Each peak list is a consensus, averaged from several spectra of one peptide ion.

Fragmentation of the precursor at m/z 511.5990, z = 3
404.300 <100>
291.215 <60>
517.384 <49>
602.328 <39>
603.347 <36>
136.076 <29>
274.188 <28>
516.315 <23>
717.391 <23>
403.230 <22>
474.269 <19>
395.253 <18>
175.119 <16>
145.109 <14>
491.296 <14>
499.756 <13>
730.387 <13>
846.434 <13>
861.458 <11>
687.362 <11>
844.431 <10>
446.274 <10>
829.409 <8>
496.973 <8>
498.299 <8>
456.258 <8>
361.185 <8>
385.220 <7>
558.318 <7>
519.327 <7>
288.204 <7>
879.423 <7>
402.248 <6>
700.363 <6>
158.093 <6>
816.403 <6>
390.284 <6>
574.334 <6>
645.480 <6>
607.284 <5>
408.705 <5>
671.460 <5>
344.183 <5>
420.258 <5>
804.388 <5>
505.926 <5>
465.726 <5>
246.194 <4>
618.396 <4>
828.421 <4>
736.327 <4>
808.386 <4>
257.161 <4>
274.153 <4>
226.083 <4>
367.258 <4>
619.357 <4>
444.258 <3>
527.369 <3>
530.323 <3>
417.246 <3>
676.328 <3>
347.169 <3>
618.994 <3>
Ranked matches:
1. [+144.1021]-IHYEENSLEVR, probability 0.99
PTMs: an iTRAQ 4-plex tag on the N-terminus
Molecular formula: C64[13C]3H105N18[15N]O22
Matched intensity: 40%
Cleavages seen: 9 of 10
Source protein: T-cell immunomodulatory protein homolog (PFE1445c, Q8I3H7)
Stretches of unproven order: I1-H2
Fragment annotation: 603.347 y5, 136.076 Y immonium, 274.188 y2, 516.315 y4, 717.391 y6, 403.230 y3, 395.253 b2, 175.119 y1, 145.109 whole tag, 846.434 y7, 687.362 b4, 829.409 y7-NH3, 498.299 y4-H2O, 385.220 y3-H2O, 558.318 b3, 700.363 y6-NH3, 158.093 y1-NH3, 816.403 b5, 408.705 b5 2+, 344.183 b4 2+, 505.926 precursor-NH3 3+, 465.726 b6 2+, 828.421 y7-H2O, 257.161 y2-NH3, 367.258 a2, 530.323 a3

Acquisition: Species sampled: Plasmodium falciparum. The fragmentation method was HCD.